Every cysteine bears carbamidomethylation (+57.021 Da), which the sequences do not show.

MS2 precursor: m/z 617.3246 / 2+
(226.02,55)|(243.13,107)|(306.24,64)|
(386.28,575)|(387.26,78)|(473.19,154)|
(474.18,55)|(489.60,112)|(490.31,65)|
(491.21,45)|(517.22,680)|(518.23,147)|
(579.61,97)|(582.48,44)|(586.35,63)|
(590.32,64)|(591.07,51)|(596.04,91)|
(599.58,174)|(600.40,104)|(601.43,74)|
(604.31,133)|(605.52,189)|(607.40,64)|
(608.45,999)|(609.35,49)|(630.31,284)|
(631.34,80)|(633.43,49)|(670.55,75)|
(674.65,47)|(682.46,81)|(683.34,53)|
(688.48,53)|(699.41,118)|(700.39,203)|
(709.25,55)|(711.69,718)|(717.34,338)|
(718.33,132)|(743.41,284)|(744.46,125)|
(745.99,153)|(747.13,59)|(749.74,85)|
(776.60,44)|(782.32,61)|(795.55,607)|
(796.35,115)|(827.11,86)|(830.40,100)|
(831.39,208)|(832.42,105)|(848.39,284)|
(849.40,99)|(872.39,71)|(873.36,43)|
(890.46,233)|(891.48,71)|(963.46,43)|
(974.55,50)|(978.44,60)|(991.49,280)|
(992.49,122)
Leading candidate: NQTFLLMPNR (confidence 99%)
Modified residues: none | Calculated monoisotopic mass: 1232.6336 Da | Precursor mass error: +0.9 ppm | Bonds covered: 6 of 9 | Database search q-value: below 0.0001 | Order not shown by the fragments: N1-Q2, P8-R10
Peak labels: 386.28 is y3 | 517.22 is y4 | 630.31 is y5 | 743.41 is y6 | 890.46 is y7 | 991.49 is y8 | 243.13 is b2 | 491.21 is b4 | 604.31 is b5 | 717.34 is b6 | 848.39 is b7 | 974.55 is y8-17 | 226.02 is b2-17 | 473.19 is b4-18 | 586.35 is b5-18 | 699.41 is b6-18 | 700.39 is b6-17 | 830.40 is b7-18 | 831.39 is b7-17 | 608.45 is precursor-18^2+ | 387.26 is y3 M+1 | 518.23 is y4 M+1 | 631.34 is y5 M+1 | 718.33 is b6 M+1 | 744.46 is y6 M+1 | 832.42 is b7-17 M+1 | 849.40 is b7 M+1 | 891.48 is y7 M+1 | 992.49 is y8 M+1

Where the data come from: Sample source (organism): Magallana gigas. Enzyme used for proteolysis: trypsin. Fragment m/z values are accurate only to about 0.5.